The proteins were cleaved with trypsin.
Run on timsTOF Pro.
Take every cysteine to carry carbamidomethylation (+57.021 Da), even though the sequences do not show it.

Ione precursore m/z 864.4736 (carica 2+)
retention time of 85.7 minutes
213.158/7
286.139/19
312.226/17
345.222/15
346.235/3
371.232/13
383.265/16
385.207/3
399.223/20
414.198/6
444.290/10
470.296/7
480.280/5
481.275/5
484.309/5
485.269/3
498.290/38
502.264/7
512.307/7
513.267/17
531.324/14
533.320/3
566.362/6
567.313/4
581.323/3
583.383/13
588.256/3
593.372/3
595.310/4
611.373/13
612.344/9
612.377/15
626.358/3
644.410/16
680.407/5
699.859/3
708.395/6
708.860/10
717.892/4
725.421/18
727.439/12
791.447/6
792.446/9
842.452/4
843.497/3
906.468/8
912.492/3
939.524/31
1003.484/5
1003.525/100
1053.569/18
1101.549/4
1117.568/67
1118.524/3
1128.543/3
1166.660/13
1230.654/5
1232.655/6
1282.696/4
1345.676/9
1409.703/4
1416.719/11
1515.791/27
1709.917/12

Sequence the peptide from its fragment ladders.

With a charge of 2+, the precursor at m/z 864.4736 amounts to 1726.933 Da as a neutral molecule.

The y ions, taken from the C-terminus, build up from water plus a proton (19.018):
y(n) 345.222: +326.204 = an unassigned stretch
y(n) 444.290: +99.068 = V
y(n) 531.324: +87.034 = S
y(n) 644.410: +113.086 = L/I
y(n) 791.447: +147.037 = M(+15.99)
y(n) 906.468: +115.021 = D
y(n) 1003.525: +97.057 = P
y(n) 1117.568: +114.043 = N
y(n) 1230.654: +113.086 = L/I
y(n) 1345.676: +115.022 = D
y(n) 1416.719: +71.043 = A
y(n) 1515.791: +99.072 = V
Gap between the last y ion and the whole peptide (MH+): 212.15 = a gap consistent with L/I + V

b ladder from the N-terminus, baseline proton = 1.007:
b2 213.158: +212.151 = a gap consistent with L/I + V
b3 312.226: +99.068 = V
b4 383.265: +71.039 = A
b5 498.290: +115.025 = D
b6 611.373: +113.083 = L/I
b7 725.421: +114.048 = N

Reading, N- to C-terminus: [212.151 Da]VADLNPDM[+15.9949]LSV[326.204 Da] (unresolved stretches are given as masses). Any L could be I.

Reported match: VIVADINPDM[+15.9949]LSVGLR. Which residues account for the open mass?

VI weighs 212.152, for the gap of 212.151.
GLR weighs 326.207, for the gap of 326.204.
Total: 1726.929 Da calculated, 1726.933 Da from the precursor.

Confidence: confident, 99%
Identified fragments: 345.222 [y3+], 444.290 [y4+], 531.324 [y5+], 644.410 [y6+], 791.447 [y7+], 906.468 [y8+], 1003.525 [y9+], 502.264 [y9++], 1117.568 [y10+], 1230.654 [y11+], 1345.676 [y12+], 1416.719 [y13+], 708.860 [y13++], 1515.791 [y14+], 213.158 [b2+], 312.226 [b3+], 383.265 [b4+], 498.290 [b5+], 611.373 [b6+], 725.421 [b7+], 939.524 [y9-CH4SO+], 1053.569 [y10-CH4SO+], 699.859 [y13-H2O++], 480.280 [b5-H2O+], 593.372 [b6-H2O+], 708.395 [b7-NH3+], 470.296 [a5+], 583.383 [a6+], 286.139 [int VAD], 399.223 [int IVAD], 414.198 [int ADIN]